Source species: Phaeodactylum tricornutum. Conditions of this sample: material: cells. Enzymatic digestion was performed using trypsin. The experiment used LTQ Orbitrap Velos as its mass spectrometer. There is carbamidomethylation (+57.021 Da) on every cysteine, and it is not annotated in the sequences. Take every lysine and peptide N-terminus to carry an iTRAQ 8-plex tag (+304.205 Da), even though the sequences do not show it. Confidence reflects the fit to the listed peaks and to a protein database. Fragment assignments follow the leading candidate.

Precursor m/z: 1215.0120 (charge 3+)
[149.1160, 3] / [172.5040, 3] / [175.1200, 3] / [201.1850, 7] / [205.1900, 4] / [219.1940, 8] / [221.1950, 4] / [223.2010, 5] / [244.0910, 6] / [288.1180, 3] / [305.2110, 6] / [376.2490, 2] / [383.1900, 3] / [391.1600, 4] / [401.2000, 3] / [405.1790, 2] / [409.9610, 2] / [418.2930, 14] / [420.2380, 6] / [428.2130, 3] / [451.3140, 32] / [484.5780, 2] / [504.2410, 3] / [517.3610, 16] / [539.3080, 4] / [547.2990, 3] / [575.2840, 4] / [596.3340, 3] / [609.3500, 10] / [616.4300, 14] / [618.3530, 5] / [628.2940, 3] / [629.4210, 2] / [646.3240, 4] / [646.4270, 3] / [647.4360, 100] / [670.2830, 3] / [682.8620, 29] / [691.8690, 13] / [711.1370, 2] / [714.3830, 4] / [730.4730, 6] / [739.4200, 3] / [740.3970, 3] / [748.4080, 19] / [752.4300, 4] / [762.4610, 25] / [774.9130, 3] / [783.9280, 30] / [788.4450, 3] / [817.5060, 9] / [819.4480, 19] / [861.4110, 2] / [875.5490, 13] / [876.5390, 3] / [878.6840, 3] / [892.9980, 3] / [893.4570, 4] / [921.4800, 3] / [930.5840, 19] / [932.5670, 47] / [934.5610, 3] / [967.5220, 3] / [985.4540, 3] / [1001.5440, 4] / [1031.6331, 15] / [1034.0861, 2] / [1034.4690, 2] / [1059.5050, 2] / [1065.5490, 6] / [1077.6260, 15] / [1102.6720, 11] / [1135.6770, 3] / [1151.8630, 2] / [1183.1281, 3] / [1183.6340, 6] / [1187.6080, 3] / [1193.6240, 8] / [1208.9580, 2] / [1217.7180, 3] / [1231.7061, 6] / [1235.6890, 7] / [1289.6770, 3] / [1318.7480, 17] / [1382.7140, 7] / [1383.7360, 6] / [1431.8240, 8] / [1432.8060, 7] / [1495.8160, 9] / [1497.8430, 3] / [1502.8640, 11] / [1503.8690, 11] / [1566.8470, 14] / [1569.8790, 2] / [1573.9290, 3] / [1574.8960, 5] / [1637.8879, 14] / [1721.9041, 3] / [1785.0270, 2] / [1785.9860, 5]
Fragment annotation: 244.0910 [internal GEG] | 288.1180 [internal SEA] | 305.2110 [intact tag] | 383.1900 [internal GLDP] | 391.1600 [internal FGEG] | 401.2000 [internal ALSE] | 405.1790 [internal SLM[+15.9949]G] | 418.2930 [b_1] | 451.3140 [y_1] | 517.3610 [b_2] | 616.4300 [b_3] | 629.4210 [y_3-18] | 647.4360 [y_3] | 730.4730 [b_4] | 762.4610 [y_4] | 817.5060 [b_5] | 875.5490 [y_5] | 892.9980 [y_15-17^2+] | 930.5840 [b_6] | 932.5670 [y_6] | 1031.6331 [y_7] | 1077.6260 [b_7] | 1102.6720 [y_8] | 1231.7061 [y_9] | 1235.6890 [b_9] | 1318.7480 [y_10] | 1382.7140 [b_10] | 1431.8240 [y_11] | 1495.8160 [b_11] | 1502.8640 [y_12] | 1503.8690 [y_12 13C] | 1566.8470 [b_12] | 1637.8879 [b_13]
ID: LVVNSLM[+15.9949]GTM[+15.9949]LAAFGEGLALSEAVGLDPVK, probability 90%
Precursor mass error: +7.4 ppm | Intensity explained: 58% | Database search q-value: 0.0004 | Source protein: Oxidoreductase (PHATRDRAFT_17487, B7FPF9) | Residues: 184-213 | Observed mass: 3642.014 Da